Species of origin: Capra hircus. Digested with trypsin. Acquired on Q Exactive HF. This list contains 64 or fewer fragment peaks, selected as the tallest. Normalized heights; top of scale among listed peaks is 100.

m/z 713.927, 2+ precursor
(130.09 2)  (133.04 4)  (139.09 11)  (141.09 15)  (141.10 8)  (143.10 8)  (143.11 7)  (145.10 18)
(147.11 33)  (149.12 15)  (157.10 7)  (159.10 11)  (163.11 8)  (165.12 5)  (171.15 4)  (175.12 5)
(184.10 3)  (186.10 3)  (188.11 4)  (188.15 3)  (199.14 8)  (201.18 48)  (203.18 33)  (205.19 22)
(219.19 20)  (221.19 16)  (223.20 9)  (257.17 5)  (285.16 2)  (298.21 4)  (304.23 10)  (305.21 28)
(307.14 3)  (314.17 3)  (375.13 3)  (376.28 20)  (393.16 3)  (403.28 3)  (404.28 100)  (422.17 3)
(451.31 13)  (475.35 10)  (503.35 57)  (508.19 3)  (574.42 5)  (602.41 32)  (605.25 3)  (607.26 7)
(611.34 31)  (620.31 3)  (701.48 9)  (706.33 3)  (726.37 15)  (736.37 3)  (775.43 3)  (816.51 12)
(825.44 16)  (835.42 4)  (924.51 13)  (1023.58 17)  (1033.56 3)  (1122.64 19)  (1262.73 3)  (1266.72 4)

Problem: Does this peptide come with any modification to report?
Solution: Reportable modification: yes; an iTRAQ 8-plex tag on the N-terminus, carbamidomethylation on C6 and an iTRAQ 8-plex tag on K7.

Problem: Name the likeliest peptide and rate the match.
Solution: (itraq8)-VVVVDC(cam)K(itraq8)
Estimated confidence: 99%

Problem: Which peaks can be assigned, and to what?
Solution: 451.31 y1; 611.34 y2; 726.37 y3; 825.44 y4; 924.51 y5; 1023.58 y6; 404.28 b1; 503.35 b2; 602.41 b3; 701.48 b4; 816.51 b5; 376.28 a1; 475.35 a2; 574.42 a3; 171.15 internal-VV-28; 199.14 internal-VV; 314.17 internal-VVD; 133.04 C(cam) immonium; 305.21 tag ion

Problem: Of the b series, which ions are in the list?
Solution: b1, b2, b3, b4 and b5.

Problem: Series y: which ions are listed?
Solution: y1, y2, y3, y4, y5 and y6.